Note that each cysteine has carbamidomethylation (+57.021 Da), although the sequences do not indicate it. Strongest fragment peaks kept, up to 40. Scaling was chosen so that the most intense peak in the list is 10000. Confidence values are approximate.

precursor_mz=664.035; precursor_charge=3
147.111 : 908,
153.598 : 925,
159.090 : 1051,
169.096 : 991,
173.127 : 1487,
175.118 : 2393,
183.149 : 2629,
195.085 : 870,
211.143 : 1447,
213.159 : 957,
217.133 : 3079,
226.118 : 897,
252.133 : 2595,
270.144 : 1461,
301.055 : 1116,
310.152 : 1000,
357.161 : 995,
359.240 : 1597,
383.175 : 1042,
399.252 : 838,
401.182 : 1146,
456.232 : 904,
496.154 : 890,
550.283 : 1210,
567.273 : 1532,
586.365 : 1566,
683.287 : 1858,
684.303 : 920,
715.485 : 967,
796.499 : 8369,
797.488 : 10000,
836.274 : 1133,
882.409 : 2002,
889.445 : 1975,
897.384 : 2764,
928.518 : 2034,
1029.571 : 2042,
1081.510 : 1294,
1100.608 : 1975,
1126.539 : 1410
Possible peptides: {"THAAMGNVDLALPLLAQVR": "fairly high, 90%"}
Share of listed intensity explained: 26%
Backbone bonds with an ion: 7 of 18
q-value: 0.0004
Protein's organism: Nitrospira moscoviensis
Observed mass: 1989.083 Da
Order taken from the database: T1-A3, A4-N7, V8-D9, L10-A11, P13-L14, L15-V18
Matched peaks: 175.118 is y1; 310.152 is b3; 586.365 is y5; 683.287 is b7; 796.499 is y7; 897.384 is b9; 1081.510 is b11

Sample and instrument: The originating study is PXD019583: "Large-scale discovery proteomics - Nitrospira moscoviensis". organism=Nitrospira moscoviensis. Recorded for this sample: run type: fraction series; strain: M-1; genome: NZ_CP011801.1; material: cells; medium: NOB mineral salts medium with nitrite; setting: membrane bioreactor, steady state; extract: soluble protein fraction, high pH reversed-phase fractionated; fraction: high pH fraction 7. The digesting enzyme was trypsin. The instrument in this experiment was Q Exactive.